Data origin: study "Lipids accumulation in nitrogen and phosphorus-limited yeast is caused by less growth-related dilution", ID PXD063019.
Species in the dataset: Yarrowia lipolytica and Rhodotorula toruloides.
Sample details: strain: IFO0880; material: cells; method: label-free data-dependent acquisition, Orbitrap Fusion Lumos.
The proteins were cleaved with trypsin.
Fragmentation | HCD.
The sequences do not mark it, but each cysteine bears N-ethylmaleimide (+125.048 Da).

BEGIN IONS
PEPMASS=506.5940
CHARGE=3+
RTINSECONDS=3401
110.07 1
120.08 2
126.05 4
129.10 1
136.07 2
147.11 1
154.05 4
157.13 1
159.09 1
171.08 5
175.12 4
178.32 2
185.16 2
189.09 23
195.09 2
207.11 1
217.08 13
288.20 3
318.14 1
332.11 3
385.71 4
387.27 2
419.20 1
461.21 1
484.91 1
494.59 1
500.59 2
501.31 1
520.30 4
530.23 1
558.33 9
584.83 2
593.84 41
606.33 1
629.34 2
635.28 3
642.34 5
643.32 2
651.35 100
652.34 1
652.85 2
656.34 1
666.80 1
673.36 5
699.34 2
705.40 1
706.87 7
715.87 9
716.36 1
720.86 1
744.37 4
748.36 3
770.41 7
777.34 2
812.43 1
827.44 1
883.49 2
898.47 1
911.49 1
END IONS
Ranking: {"SEDFRLPDGNVIR": "99%"}
PTMs: none
Theoretical neutral mass: 1516.7634 Da
Explained intensity: 82%
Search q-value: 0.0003
Stretches of unproven order: none
Matched peaks:
120.08  imm F
175.12  y1
189.09  a2
217.08  b2
288.20  y2
318.14  b5^2
332.11  b3
385.71  y7^2
387.27  y3
419.20  int. DFR
500.59  parent-18^3
501.31  y4
520.30  y9^2
558.33  y5
584.83  y10-18^2
593.84  y10^2
635.28  b5
642.34  y11-18^2
651.35  y11^2
656.34  y6-17
673.36  y6
706.87  y12-18^2
715.87  y12^2
748.36  b6
770.41  y7
883.49  y8